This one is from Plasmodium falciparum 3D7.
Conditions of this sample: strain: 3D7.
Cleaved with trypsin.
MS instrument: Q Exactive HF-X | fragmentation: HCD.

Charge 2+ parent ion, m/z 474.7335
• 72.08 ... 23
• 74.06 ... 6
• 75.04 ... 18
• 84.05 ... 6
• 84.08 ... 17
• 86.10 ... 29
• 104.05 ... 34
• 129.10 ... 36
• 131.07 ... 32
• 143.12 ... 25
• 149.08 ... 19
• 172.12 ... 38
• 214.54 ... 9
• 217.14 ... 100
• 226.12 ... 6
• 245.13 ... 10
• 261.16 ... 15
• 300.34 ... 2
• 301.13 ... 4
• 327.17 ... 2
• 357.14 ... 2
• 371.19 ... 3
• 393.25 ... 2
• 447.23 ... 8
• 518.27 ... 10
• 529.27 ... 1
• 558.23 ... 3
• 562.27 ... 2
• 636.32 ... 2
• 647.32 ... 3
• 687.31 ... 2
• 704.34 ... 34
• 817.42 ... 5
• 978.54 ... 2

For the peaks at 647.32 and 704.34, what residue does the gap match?
The difference is 57.02, which corresponds to glycine (G), residue mass 57.02.

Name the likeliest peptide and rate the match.
MIGEAWNK, very strong

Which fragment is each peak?
84.05 = immonium E-18, 84.08 = immonium K-17, 86.10 = immonium L/I, 104.05 = immonium M, 129.10 = y1-18, 217.14 = a2, 245.13 = b2, 261.16 = y2, 301.13 = internal-WN, 371.19 = internal-IGEA, 447.23 = y3, 518.27 = y4, 647.32 = y5, 687.31 = y6-17, 704.34 = y6, 817.42 = y7

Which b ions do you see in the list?
b2.

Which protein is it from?
High mobility group protein B1 (PF3D7_1202900, Q8I616), residues 56 to 63.

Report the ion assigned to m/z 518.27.
The identity of the m/z 518.27 peak is y4: the last 4 residues (AWNK), charge 1+.

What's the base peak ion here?
The annotation at m/z 217.14 is a2, which stands for the first 2 residues (MI), charge 1+, minus CO.